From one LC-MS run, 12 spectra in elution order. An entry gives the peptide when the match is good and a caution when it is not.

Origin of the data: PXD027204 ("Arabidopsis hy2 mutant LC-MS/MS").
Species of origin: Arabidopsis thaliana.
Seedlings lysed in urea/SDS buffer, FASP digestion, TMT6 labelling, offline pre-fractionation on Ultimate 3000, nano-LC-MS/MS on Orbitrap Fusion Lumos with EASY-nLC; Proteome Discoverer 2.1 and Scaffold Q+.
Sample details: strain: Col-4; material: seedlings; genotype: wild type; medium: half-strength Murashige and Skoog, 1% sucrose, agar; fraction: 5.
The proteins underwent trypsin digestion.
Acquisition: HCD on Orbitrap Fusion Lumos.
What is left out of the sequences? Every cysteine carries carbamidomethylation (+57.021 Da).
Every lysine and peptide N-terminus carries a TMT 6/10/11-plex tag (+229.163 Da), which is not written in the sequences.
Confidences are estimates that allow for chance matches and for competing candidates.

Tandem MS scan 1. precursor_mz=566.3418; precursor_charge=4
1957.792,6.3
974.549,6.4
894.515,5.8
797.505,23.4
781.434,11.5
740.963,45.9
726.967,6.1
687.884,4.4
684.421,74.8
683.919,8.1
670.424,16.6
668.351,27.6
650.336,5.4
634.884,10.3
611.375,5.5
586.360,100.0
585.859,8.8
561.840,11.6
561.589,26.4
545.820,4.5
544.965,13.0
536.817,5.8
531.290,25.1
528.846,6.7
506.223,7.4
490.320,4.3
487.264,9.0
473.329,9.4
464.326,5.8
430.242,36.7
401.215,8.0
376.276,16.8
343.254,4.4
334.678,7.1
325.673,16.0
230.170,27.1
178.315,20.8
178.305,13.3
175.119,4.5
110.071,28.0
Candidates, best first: {"LVQKEDPVILHTPTGR picked at isotope +1": "99%"}
Theoretical neutral mass: 2260.3309 Da; Neutral mass: 2261.338 Da (M+1 peak)
Identified fragments:
  175.119 y1
  430.242 y4
  531.290 y5
  668.351 y6
  334.678 y6^2
  781.434 y7
  894.515 y8
  545.820 y10^2
  343.254 b1
  464.326 b4^2
  528.846 b5^2
  586.360 b6^2
  634.884 b7^2
  684.421 b8^2
  740.963 b9^2
  797.505 b10^2
  611.375 b12^3
  650.336 y6-H2O
  325.673 y6-H2O^2
  536.817 y10-H2O^2
  561.589 prec-H2O^4
  561.840 prec-NH3^4
  110.071 imm H
  230.170 tag ion

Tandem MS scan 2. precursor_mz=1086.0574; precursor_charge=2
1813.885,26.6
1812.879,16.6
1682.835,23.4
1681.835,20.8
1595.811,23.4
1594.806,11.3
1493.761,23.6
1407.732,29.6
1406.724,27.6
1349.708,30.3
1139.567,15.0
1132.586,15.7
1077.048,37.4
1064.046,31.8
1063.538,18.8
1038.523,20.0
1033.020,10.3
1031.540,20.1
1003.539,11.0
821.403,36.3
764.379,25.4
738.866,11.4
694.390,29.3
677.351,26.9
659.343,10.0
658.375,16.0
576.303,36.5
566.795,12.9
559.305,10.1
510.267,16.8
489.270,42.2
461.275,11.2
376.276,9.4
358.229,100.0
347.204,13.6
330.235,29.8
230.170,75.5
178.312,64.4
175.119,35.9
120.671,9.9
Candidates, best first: {"QMSTSGPLTSQEAIYTAR picked at isotope +1": "99%"}
Theoretical neutral mass: 2169.0939 Da; Neutral mass: 2170.100 Da (M+1 peak)
Identified fragments:
  175.119 y1
  347.204 y3
  510.267 y4
  694.390 y6
  1038.523 y9
  1139.567 y10
  1349.708 y12
  1406.724 y13
  1493.761 y14
  1594.806 y15
  1681.835 y16
  1812.879 y17
  358.229 b1
  489.270 b2
  576.303 b3
  677.351 b4
  764.379 b5
  821.403 b6
  1031.540 b8
  1132.586 b9
  738.866 y14-NH3^2
  659.343 b4-H2O
  330.235 a1
  461.275 a2
  1003.539 a8
  1077.048 prec-NH3^2
  230.170 tag ion
  1407.732 y13+i
  1595.811 y15+i
  1682.835 y16+i
  1813.885 y17+i

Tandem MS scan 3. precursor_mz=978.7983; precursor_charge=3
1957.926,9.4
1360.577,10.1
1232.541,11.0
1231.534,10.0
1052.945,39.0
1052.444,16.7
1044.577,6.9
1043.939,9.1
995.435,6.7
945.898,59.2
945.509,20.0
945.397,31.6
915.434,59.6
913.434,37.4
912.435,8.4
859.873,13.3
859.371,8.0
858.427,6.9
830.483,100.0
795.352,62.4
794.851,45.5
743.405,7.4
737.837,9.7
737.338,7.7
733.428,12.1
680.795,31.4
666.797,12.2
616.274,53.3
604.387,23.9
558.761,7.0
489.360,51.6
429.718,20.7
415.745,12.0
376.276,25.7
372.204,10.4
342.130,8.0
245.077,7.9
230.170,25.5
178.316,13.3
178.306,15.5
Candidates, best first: {"QNRDDEEDEIDEGDVDPEDLK picked at isotope +1": "90%"}
Theoretical neutral mass: 2932.3463 Da; Neutral mass: 2933.373 Da (M+1 peak)
Identified fragments:
  376.276 y1
  489.360 y2
  604.387 y3
  733.428 y4
  830.483 y5
  415.745 y5^2
  945.509 y6
  1044.577 y7
  743.405 b4
  372.204 b4^2
  858.427 b5
  429.718 b5^2
  558.761 b7^2
  1231.534 b8
  616.274 b8^2
  1360.577 b9
  680.795 b9^2
  737.338 b10^2
  794.851 b11^2
  859.371 b12^2
  945.397 b14^2
  1052.444 b16^2
  1043.939 b16-NH3^2
  245.077 internal DE
  342.130 internal DPE
  230.170 tag ion
  737.837 b10^2+i
  795.352 b11^2+i
  859.873 b12^2+i
  945.898 b14^2+i
  1052.945 b16^2+i
  1232.541 b8+i

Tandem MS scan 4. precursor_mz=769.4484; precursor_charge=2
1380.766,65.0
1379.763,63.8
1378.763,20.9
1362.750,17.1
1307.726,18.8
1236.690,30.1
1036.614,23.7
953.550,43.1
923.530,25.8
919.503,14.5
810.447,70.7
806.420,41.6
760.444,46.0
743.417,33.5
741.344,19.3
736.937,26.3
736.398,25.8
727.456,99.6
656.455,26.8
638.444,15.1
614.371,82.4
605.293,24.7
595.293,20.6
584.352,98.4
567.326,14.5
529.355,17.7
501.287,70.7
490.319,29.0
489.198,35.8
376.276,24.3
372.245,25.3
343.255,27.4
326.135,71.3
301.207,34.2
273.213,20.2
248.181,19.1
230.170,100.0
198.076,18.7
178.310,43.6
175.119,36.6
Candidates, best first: {"AAELLPEPALQR picked at isotope +1": "90%"}
Theoretical neutral mass: 1535.8874 Da; Neutral mass: 1536.882 Da (M+1 peak)
Identified fragments:
  175.119 y1
  584.352 y5
  810.447 y7
  923.530 y8
  1036.614 y9
  1236.690 y11
  301.207 b1
  372.245 b2
  501.287 b3
  614.371 b4
  727.456 b5
  953.550 b7
  567.326 y5-NH3
  273.213 a1
  760.444 prec-NH3^2
  230.170 tag ion

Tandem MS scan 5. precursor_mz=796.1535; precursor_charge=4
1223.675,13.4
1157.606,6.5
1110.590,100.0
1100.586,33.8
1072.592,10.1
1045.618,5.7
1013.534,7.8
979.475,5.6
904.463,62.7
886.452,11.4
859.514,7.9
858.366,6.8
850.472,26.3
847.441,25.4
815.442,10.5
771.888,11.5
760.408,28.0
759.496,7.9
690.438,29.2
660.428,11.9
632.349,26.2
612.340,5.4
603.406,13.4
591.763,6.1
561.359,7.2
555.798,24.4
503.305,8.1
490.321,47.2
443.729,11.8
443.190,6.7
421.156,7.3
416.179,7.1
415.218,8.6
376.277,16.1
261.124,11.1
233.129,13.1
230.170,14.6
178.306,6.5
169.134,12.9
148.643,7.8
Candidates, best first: {"ATTEQSGPVGGDNVDSNVLPYCSINK picked at isotope +1": "98%"}
Theoretical neutral mass: 3179.5811 Da; Neutral mass: 3180.585 Da (M+1 peak)
Identified fragments:
  376.277 y1
  490.321 y2
  603.406 y3
  690.438 y4
  850.472 y5
  1013.534 y6
  1110.590 y7
  555.798 y7^2
  1223.675 y8
  612.340 y8^2
  503.305 b3
  632.349 b4
  760.408 b5
  847.441 b6
  904.463 b7
  1100.586 b9
  1157.606 b10
  886.452 b7-H2O
  1072.592 a9
  233.129 internal PY-CO
  261.124 internal PY
  416.179 internal NVDS
  421.156 internal PYC
  230.170 tag ion

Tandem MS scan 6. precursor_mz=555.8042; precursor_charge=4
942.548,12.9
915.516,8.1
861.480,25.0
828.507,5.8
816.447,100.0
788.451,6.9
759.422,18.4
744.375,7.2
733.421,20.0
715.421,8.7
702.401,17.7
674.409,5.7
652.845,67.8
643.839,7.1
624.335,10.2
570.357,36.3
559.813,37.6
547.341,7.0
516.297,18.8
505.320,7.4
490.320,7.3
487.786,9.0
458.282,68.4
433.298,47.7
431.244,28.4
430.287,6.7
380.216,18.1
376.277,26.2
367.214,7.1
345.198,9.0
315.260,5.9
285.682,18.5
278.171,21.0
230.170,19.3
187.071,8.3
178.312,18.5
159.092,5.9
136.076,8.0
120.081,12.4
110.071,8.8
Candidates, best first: {"DLPFGGVGESGIGAYHGK picked at isotope +1": "50%", "DLPFGGVGESGLGAYHGK picked at isotope +1": "50%"}
The sequence fits with Ile and with Leu.
Neutral mass: 2219.188 Da (M+1 peak)
Identified fragments, taking the likeliest candidate:
  376.277 y1
  433.298 y2
  570.357 y3
  285.682 y3^2
  733.421 y4
  367.214 y4^2
  861.480 y6
  431.244 y6^2
  487.786 y7^2
  516.297 y8^2
  559.813 y9^2
  624.335 y10^2
  652.845 y11^2
  345.198 b1
  458.282 b2
  702.401 b4
  759.422 b5
  816.447 b6
  915.516 b7
  643.839 y11-H2O^2
  430.287 a2
  674.409 a4
  788.451 a6
  187.071 internal GE
  110.071 imm H
  120.081 imm F
  136.076 imm Y
  230.170 tag ion

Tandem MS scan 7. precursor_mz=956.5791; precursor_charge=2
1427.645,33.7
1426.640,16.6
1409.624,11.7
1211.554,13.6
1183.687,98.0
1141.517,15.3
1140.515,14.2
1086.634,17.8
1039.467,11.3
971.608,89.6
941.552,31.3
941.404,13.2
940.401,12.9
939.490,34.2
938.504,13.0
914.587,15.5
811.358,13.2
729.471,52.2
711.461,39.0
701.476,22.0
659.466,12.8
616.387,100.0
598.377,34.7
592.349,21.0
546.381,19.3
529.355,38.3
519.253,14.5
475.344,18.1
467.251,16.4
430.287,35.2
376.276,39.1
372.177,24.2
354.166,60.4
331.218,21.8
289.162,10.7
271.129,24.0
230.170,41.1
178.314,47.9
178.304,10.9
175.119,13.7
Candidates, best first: {"TVVSIPN[Deamidated]GPSALAVK": "99%"}
Theoretical neutral mass: 1911.1447 Da; Neutral mass: 1911.144 Da
Identified fragments:
  376.276 y1
  475.344 y2
  546.381 y3
  659.466 y4
  914.587 y7
  971.608 y8
  1086.634 y9
  1183.687 y10
  592.349 y10^2
  331.218 b1
  430.287 b2
  529.355 b3
  616.387 b4
  729.471 b5
  941.552 b7
  598.377 b4-H2O
  711.461 b5-H2O
  701.476 a5
  230.170 tag ion

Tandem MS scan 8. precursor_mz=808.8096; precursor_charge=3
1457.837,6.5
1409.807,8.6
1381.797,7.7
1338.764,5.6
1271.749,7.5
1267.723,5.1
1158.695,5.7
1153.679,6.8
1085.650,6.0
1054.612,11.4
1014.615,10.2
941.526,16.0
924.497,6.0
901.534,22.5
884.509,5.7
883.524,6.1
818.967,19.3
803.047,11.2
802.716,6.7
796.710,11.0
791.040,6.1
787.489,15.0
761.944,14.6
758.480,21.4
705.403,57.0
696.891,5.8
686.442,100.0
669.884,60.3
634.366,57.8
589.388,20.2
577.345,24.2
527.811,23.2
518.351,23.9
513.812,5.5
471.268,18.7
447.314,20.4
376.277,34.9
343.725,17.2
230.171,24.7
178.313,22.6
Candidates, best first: {"RDLTPEIVNAALNTPAAAK picked at isotope +1": "99%"}
Theoretical neutral mass: 2422.3950 Da; Neutral mass: 2423.407 Da (M+1 peak)
Identified fragments:
  376.277 y1
  447.314 y2
  518.351 y3
  589.388 y4
  686.442 y5
  343.725 y5^2
  787.489 y6
  901.534 y7
  1014.615 y8
  1085.650 y9
  941.526 b6
  471.268 b6^2
  1054.612 b7
  527.811 b7^2
  1153.679 b8
  577.345 b8^2
  1267.723 b9
  634.366 b9^2
  1338.764 b10
  669.884 b10^2
  1409.807 b11
  705.403 b11^2
  761.944 b12^2
  818.967 b13^2
  883.524 y7-H2O
  884.509 y7-NH3
  924.497 b6-NH3
  696.891 b11-NH3^2
  1381.797 a11
  230.171 tag ion

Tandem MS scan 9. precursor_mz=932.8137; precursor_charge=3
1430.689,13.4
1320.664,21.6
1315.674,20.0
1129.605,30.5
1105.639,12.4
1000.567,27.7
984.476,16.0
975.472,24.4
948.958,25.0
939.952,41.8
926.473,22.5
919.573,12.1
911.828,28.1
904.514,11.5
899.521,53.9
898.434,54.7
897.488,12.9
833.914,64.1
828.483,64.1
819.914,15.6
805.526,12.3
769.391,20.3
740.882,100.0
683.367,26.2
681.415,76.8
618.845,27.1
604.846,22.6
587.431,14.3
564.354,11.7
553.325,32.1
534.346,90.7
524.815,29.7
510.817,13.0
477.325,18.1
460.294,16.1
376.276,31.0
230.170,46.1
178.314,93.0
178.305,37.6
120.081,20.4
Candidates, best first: {"KAFNEGMEDGEETAFFGTK picked at isotope +1": "99%"}
Theoretical neutral mass: 2794.4092 Da; Neutral mass: 2795.419 Da (M+1 peak)
Identified fragments:
  376.276 y1
  477.325 y2
  534.346 y3
  681.415 y4
  828.483 y5
  899.521 y6
  1000.567 y7
  1129.605 y8
  1315.674 y10
  587.431 b1
  919.573 b4
  460.294 b4^2
  524.815 b5^2
  1105.639 b6
  553.325 b6^2
  618.845 b7^2
  683.367 b8^2
  740.882 b9^2
  769.391 b10^2
  833.914 b11^2
  898.434 b12^2
  948.958 b13^2
  984.476 b14^2
  939.952 b13-H2O^2
  975.472 b14-H2O^2
  926.473 prec-H2O^3
  120.081 imm F
  230.170 tag ion

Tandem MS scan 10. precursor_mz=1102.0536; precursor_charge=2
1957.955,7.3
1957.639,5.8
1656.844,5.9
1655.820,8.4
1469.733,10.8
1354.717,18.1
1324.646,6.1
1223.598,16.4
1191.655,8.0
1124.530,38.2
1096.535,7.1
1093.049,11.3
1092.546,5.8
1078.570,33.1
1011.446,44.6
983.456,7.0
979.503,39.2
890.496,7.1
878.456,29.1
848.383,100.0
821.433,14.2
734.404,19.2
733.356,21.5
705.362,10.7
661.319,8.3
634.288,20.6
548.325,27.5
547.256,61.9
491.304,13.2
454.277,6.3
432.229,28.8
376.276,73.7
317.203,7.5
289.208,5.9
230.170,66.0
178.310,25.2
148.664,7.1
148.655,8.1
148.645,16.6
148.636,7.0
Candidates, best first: {"SDDSVDYIVTGSWGDK picked at isotope +1": "99%"}
Theoretical neutral mass: 2201.0894 Da; Neutral mass: 2202.093 Da (M+1 peak)
Identified fragments:
  376.276 y1
  491.304 y2
  548.325 y3
  734.404 y4
  821.433 y5
  878.456 y6
  979.503 y7
  1078.570 y8
  1191.655 y9
  1354.717 y10
  317.203 b1
  432.229 b2
  547.256 b3
  634.288 b4
  733.356 b5
  848.383 b6
  1011.446 b7
  1124.530 b8
  1223.598 b9
  1324.646 b10
  289.208 a1
  705.362 a5
  983.456 a7
  1096.535 a8
  1092.546 prec-H2O^2
  230.170 tag ion
  1093.049 prec-H2O^2+i

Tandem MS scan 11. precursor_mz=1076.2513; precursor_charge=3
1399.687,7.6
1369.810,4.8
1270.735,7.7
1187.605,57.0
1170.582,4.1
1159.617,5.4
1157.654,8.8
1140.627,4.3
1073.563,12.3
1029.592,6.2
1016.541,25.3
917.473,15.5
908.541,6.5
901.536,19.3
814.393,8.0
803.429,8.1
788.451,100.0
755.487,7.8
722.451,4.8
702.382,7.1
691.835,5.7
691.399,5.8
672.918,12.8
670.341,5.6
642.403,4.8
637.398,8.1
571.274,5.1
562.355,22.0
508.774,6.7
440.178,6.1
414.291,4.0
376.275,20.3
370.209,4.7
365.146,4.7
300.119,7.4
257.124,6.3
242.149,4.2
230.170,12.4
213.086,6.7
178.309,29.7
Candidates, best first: {"LACQTNVGNPDSTGLVVIQQLPEWK picked at isotope +1": "99%"}
Theoretical neutral mass: 3224.7269 Da; Neutral mass: 3225.732 Da (M+1 peak)
Identified fragments:
  376.275 y1
  562.355 y2
  691.399 y3
  788.451 y4
  901.536 y5
  1029.592 y6
  1157.654 y7
  1270.735 y8
  1369.810 y9
  414.291 b2
  702.382 b4
  803.429 b5
  917.473 b6
  1016.541 b7
  1073.563 b8
  1187.605 b9
  1399.687 b11
  1140.627 y7-NH3
  1170.582 b9-NH3
  1159.617 a9
  213.086 internal PD
  242.149 internal IQ
  257.124 internal QQ
  300.119 internal PDS
  370.209 internal IQQ
  571.274 internal PDSTGL
  230.170 tag ion

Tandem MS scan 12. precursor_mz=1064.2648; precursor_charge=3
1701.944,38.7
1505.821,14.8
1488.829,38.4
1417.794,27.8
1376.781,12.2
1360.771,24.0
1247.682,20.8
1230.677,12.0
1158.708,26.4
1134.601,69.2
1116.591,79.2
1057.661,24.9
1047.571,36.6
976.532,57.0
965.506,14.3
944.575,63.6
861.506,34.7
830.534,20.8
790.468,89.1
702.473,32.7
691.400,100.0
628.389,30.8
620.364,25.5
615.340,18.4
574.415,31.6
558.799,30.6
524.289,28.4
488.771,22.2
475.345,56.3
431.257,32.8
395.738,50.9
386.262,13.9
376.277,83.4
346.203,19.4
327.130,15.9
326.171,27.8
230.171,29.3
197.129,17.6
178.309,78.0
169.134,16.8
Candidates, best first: {"GVSFAVADASILGAPVESMTLNQQVVK picked at isotope +1": "99%"}
Theoretical neutral mass: 3188.7521 Da; Neutral mass: 3189.773 Da (M+1 peak)
Identified fragments:
  376.277 y1
  475.345 y2
  574.415 y3
  702.473 y4
  830.534 y5
  944.575 y6
  1057.661 y7
  1158.708 y8
  1376.781 y10
  1505.821 y11
  1701.944 y13
  386.262 b2
  620.364 b4
  691.400 b5
  790.468 b6
  861.506 b7
  976.532 b8
  1047.571 b9
  1134.601 b10
  1247.682 b11
  1360.771 b12
  1417.794 b13
  1488.829 b14
  1116.591 b10-H2O
  169.134 internal PV-CO
  197.129 internal PV
  326.171 internal PVE
  230.171 tag ion